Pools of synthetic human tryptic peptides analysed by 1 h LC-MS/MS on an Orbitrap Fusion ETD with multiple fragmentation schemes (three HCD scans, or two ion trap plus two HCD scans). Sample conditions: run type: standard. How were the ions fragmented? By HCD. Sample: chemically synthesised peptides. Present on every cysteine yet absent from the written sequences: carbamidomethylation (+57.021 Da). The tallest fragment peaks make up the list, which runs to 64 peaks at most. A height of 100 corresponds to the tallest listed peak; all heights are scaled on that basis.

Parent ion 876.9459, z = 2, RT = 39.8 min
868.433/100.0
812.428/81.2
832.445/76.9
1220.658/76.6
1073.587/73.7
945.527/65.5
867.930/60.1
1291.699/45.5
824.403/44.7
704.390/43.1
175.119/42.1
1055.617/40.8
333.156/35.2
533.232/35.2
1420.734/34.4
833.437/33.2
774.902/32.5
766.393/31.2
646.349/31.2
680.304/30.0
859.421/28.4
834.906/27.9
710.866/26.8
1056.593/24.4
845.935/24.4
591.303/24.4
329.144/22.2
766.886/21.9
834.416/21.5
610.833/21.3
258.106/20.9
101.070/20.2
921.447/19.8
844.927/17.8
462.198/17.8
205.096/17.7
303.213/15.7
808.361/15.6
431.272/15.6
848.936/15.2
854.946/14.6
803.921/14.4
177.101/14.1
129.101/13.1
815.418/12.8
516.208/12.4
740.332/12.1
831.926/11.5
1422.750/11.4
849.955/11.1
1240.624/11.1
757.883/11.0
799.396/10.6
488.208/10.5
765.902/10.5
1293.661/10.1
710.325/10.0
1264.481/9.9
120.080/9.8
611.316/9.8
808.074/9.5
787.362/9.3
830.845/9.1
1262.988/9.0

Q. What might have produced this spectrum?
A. GFQEAFQLQLCQKR
Posterior probability: 0.99

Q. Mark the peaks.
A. p-17^2 = 868.433, y6 = 832.445, y9 = 1220.658, y8 = 1073.587, y7 = 945.527, y10 = 1291.699, y5 = 704.390, y1 = 175.119, b3 = 333.156, b5 = 533.232, y11 = 1420.734, y12^2 = 774.902, y12-17^2 = 766.393, y10^2 = 646.349, b6 = 680.304, y11^2 = 710.866, y4 = 591.303, int QEA = 329.144, y9^2 = 610.833, int QE = 258.106, imm. Q = 101.070, b8 = 921.447, b4 = 462.198, b2 = 205.096, y2 = 303.213, b7 = 808.361, y3 = 431.272, a2 = 177.101, y6-17 = 815.418, b5-17 = 516.208, y12-18^2 = 765.902, imm. F = 120.080

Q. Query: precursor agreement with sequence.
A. Using the theoretical m/z of 876.9461, one obtains an error of -0.3 ppm.

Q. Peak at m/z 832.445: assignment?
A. The signal at m/z 832.445 is annotated y6: the last 6 residues (QLCQKR), charge 1+.

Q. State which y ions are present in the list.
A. y1, y2, y3, y4, y5, y6, y7, y8, y9, y10, y11 and y12.

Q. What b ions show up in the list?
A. b2, b3, b4, b5, b6, b7 and b8.